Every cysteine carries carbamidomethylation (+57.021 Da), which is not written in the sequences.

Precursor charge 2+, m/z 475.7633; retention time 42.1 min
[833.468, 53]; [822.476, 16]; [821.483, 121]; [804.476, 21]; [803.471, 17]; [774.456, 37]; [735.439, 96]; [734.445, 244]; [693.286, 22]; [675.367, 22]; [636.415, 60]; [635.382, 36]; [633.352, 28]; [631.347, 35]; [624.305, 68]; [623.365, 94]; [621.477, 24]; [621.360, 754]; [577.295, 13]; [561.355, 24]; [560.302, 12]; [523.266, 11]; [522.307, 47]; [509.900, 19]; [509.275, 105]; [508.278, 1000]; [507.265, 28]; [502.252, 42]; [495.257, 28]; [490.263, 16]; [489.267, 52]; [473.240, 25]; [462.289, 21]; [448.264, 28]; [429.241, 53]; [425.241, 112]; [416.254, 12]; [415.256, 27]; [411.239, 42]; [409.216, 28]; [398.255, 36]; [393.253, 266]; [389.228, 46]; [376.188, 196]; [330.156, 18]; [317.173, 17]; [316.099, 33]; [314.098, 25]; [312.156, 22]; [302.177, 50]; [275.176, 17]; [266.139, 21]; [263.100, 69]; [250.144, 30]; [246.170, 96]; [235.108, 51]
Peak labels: 302.177 (a3), 312.156 (b3-H2O), 376.188 (internal IDF), 393.253 (y3), 411.239 (y7++), 425.241 (b4-H2O), 490.263 (y4-H2O), 508.278 (y4), 621.360 (y5), 734.445 (y6), 803.471 (y7-H2O), 821.483 (y7)
Sequence: ESLIDFVK - very high, 99%
Monoisotopic mass: 949.5120 Da
Precursor error: -0.0 ppm
Intensity explained: 63%
Cleavages seen: 5 of 7
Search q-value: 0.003
Measured neutral mass: 949.512 Da
Stretches of unproven order: F6-K8

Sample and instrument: Sample origin: Flavobacterium johnsoniae. Proteolysis was carried out with trypsin. The mass spectrometer used for acquisition was timsTOF Pro.